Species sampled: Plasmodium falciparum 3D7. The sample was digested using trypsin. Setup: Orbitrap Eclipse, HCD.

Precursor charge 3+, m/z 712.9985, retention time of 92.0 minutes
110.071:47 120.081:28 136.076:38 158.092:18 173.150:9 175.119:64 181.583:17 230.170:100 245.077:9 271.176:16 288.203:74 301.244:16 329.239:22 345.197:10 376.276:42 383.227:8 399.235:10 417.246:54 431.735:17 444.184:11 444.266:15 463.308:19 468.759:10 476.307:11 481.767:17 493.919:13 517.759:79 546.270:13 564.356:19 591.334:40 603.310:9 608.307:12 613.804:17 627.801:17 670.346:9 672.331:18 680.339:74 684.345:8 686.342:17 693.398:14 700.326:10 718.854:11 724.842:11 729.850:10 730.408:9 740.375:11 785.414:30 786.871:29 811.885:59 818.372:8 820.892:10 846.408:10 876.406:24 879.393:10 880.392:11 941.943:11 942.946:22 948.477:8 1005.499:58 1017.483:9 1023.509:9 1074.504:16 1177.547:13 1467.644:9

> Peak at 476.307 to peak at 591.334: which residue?
The difference is 115.027, which corresponds to aspartate (D), residue mass 115.027.

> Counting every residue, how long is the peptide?
Residue count: 16.

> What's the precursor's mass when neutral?
By the relation M = (m/z − 1.00728) × 3, M is 2135.974 Da.

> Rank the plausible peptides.
(tmt)-VFDRDGDGYIS(ph)ADELR
Confidence: near certain, 99%

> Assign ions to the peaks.
230.17: whole tag, 517.76: b7++, 680.34: precursor-H3PO4+++, 288.20: y2, 175.12: y1, 811.89: b13-H3PO4++, 1005.50: y9-H3PO4, 417.25: y3, 591.33: b3, 136.08: Y immonium, 785.41: y7-H3PO4, 120.08: F immonium, 876.41: b14-H3PO4++, 329.24: b1, 158.09: y1-NH3, 672.33: y6-H3PO4, 627.80: b9++, 431.74: b5++, 271.18: y2-NH3, 301.24: a1, 1074.50: b8-NH3, 1177.55: y11-H3PO4, 546.27: b8++, 724.84: y13-H3PO4++, 444.18: DRDG internal, 718.85: b11-H3PO4++, 476.31: b2, 399.24: y3-H2O, 603.31: y5, 730.41: b4-NH3, 245.08: DE internal, 1017.48: b7-NH3, 948.48: y8-H3PO4, 684.35: b10++

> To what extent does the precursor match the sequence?
Since the calculated m/z is 712.9982, the error works out to +0.4 ppm.

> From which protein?
Calmodulin (CAM, P62203), residues 92 to 107.